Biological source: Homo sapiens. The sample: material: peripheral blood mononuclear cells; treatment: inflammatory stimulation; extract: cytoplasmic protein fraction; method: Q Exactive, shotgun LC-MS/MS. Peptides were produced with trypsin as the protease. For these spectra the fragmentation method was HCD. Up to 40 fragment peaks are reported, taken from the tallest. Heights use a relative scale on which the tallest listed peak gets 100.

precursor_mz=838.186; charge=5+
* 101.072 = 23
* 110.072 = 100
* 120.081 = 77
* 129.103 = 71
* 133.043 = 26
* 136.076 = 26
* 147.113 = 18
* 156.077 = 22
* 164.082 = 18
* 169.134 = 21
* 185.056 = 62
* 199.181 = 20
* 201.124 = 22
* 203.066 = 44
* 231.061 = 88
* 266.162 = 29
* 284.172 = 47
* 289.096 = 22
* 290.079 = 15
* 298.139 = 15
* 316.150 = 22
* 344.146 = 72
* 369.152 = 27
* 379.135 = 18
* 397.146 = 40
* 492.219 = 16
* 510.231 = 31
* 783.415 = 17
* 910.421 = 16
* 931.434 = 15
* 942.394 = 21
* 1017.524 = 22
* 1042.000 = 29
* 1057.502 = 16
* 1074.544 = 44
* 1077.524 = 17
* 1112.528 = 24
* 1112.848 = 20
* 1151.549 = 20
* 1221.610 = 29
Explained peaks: y1 +K 147.113 | y2 +H 284.172 | y6 783.415 | y8 +PH 1017.524 | y9 +G 1074.544 | y10 +F 1221.610 | y17^2 1042.000 | y18^2 +A 1077.524 | b2 +DD 231.061 | b3 +I 344.146 | y1-H2O 129.103 | y2-H2O 266.162 | y15-NH3^2 931.434 | a2 203.066 | a3 316.150 | int QC(+57.02) 289.096 | int C(+57.02)E 290.079 | int N(+0.98)GSH 397.146 | imm Q 101.072 | imm H 110.072 | imm F 120.081 | imm C(cam) 133.043
Sequence: DDILN(+0.98)GSHPVSFDKAC(+57.02)EFAGFQC(+57.02)QIQFGPHNEQKHK
P(correct): 0.85
Calculated mass: 4185.9061 Da
Cleavages seen: 10 of 35
Precursor neutral mass: 4185.894 Da
Order not fixed by the main ion series: L4-F18, G20-Q26, P29-H30, N31-K34